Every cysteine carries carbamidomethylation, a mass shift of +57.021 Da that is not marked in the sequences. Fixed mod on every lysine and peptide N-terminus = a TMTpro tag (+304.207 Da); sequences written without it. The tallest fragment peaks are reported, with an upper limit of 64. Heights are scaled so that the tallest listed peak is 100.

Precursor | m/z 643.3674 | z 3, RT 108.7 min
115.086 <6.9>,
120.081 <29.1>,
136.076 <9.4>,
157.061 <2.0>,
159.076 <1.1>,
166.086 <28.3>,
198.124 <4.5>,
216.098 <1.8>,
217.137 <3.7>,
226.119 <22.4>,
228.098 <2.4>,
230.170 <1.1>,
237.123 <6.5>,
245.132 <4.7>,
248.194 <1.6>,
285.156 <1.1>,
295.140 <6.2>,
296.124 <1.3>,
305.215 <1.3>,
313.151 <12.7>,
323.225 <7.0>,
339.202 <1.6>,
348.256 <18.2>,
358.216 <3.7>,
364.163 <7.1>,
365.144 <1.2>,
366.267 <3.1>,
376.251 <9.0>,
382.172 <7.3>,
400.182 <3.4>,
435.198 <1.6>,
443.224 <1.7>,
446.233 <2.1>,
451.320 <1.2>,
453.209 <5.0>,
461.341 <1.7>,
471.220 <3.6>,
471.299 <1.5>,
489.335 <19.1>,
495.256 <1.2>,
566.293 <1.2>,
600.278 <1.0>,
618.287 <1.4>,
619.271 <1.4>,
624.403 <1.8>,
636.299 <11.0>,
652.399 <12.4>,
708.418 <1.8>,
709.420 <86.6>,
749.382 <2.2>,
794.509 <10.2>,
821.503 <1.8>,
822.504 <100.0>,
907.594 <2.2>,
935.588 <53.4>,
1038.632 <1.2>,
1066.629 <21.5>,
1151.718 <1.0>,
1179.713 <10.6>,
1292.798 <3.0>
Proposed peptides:
* ALYGLLMLLPQSSAF [0.99]
Mods: only the fixed ones; Elemental formula: C85[13C]7H147N17[15N]2O23S; Error: -0.5 ppm; Share of listed intensity explained: 89%; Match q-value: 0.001; Protein: Protein VAC14 homolog (Vac14, Q80W92); Residues: 697-711
Peak annotations: immonium F = 120.081 | immonium Y = 136.076 | internal SA = 159.076 | y1 = 166.086 | internal PQ-CO = 198.124 | internal QS = 216.098 | internal LM-CO = 217.137 | internal PQ = 226.119 | y2 = 237.123 | internal LM = 245.132 | internal PQS-H2O = 295.140 | cleaved tag = 305.215 | internal PQS = 313.151 | internal LPQ = 339.202 | a1 = 348.256 | internal LLM = 358.216 | b1 = 376.251 | internal PQSS = 400.182 | a2 = 461.341 | internal PQSSA = 471.220 | internal LLML = 471.299 | b2 = 489.335 | y6-H2O = 618.287 | y6-NH3 = 619.271 | a3 = 624.403 | y6 = 636.299 | b3 = 652.399 | b4 = 709.420 | y7 = 749.382 | a5 = 794.509 | b5 = 822.504 | a6 = 907.594 | b6 = 935.588 | a7 = 1038.632 | b7 = 1066.629 | a8 = 1151.718 | b8 = 1179.713 | b9 = 1292.798

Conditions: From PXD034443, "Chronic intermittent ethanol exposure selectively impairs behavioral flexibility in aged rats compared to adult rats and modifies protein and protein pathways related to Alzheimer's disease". This sample is of Rattus norvegicus origin. Conditions of this sample: material: hippocampus; time: aged (70 weeks old at start); tmt mix: ethanol gavage and water gavage rats; fraction: 12. Protein cleavage by trypsin. The measurements were made on Q Exactive HF.